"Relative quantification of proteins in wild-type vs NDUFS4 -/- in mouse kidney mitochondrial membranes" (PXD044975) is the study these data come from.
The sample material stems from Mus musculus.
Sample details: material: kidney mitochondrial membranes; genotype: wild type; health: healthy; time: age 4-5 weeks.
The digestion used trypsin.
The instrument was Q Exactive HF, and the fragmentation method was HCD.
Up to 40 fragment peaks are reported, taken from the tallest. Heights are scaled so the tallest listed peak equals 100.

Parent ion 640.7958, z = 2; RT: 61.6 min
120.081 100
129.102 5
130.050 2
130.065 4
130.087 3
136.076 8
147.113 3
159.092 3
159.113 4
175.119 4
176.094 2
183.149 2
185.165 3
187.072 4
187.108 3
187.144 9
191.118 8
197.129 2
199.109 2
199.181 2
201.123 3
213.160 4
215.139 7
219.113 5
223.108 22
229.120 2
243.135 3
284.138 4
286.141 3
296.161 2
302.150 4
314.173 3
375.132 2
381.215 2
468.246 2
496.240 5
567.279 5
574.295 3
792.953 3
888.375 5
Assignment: EGVLDAMGDVAFG
Assignment confidence: likely, 70%
Alternative assignments: none found
Measured neutral mass: 1279.577 Da
Peaks accounted for: 223.108 y2 +FG; 187.072 b2 +EG; 286.141 b3 +V; 888.375 b9; 381.215 b4-H2O; 496.240 b5-H2O; 567.279 b6-H2O; 185.165 int. VL-CO; 191.118 int. AF-CO; 201.123 int. LD-CO; 213.160 int. VL; 219.113 int. AF; 229.120 int. LD; 375.132 int. DAMG; 120.081 immonium F